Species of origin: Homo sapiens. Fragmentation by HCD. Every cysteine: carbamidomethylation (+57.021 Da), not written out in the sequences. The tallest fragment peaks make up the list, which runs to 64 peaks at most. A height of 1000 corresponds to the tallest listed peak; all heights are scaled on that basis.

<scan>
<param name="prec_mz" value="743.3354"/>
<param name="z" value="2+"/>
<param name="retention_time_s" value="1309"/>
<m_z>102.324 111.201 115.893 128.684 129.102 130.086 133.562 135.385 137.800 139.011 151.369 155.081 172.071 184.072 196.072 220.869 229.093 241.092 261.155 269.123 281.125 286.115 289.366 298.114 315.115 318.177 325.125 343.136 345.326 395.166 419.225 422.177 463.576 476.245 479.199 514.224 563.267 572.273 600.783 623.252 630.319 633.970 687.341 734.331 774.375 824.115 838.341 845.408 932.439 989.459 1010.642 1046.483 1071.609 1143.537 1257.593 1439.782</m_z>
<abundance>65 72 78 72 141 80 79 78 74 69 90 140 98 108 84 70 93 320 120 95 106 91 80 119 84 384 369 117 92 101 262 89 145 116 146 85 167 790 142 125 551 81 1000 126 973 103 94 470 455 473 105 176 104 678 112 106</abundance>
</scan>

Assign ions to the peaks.
  261.16 y3
  318.18 y4
  419.23 y5
  476.25 y6
  630.32 y8
  687.34 y9
  774.38 y10
  845.41 y11
  932.44 y12
  989.46 y13
  1046.48 y14
  1143.54 y15
  572.27 y15++
  600.78 y16++
  172.07 b3
  229.09 b4
  286.12 b5
  343.14 b6
  129.10 y1-H2O
  130.09 y1-NH3
  563.27 y15-H2O++
  325.13 b6-H2O
  422.18 b7-H2O
  479.20 b8-H2O
  623.25 b10-H2O
  838.34 b13-H2O
  734.33 p-H2O++
  155.08 internal GP
  269.12 internal GGGP

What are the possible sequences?
GGGGGGPGGSASGPGGTGGGK (secure, 99%)

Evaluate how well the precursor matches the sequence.
The computed m/z is 743.3375; the error is therefore -2.8 ppm.

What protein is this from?
Glycogen synthase kinase-3 alpha (GSK3A, P49840), residues 30 to 50.

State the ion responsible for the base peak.
m/z 687.341 is due to y9, that is, the last 9 residues (GPGGTGGGK), charge 1+.

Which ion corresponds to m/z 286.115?
The ion b5 accounts for m/z 286.115: the first 5 residues (GGGGG), charge 1+.